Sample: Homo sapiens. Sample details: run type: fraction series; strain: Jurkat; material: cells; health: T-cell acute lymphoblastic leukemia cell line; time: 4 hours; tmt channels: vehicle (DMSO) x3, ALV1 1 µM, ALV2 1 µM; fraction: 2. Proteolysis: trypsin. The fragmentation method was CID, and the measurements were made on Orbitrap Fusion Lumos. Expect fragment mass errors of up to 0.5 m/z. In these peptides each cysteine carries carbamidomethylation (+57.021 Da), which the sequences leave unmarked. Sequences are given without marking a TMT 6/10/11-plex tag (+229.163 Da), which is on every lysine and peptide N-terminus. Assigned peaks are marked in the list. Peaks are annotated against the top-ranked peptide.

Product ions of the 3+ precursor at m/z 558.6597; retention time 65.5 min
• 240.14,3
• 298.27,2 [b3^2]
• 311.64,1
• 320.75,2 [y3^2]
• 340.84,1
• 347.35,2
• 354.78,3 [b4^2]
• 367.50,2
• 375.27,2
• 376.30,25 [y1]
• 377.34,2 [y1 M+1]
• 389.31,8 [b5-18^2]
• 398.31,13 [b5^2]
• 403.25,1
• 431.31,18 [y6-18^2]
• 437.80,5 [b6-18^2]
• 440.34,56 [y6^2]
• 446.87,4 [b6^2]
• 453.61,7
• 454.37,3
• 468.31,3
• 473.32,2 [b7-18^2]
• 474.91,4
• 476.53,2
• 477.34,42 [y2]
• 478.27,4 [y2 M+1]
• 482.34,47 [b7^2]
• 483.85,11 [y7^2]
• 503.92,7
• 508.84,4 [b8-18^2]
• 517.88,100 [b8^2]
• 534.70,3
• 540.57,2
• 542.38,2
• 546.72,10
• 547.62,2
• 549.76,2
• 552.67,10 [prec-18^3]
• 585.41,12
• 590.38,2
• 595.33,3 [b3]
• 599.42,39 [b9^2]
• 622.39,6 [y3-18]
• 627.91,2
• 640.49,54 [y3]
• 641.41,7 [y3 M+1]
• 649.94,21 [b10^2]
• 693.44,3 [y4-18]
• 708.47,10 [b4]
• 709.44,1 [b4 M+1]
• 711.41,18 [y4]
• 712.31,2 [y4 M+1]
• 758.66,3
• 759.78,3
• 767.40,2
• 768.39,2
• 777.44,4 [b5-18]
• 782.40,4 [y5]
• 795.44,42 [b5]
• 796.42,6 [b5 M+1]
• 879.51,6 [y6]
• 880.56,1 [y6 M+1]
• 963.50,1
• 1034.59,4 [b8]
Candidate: LHDLSPAAYTK (prob. 0.99)
Calculated monoisotopic mass: 1672.9554 Da | Backbone bonds with an ion: 8 of 10 | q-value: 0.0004 | Protein: Nuclear factor of activated T-cells, cytoplasmic 1 (NFATC1, O95644) | Residues: 768-778 | Taxon: Homo sapiens | Neutral mass: 1672.957 Da | Order not shown by the fragments: L1-D3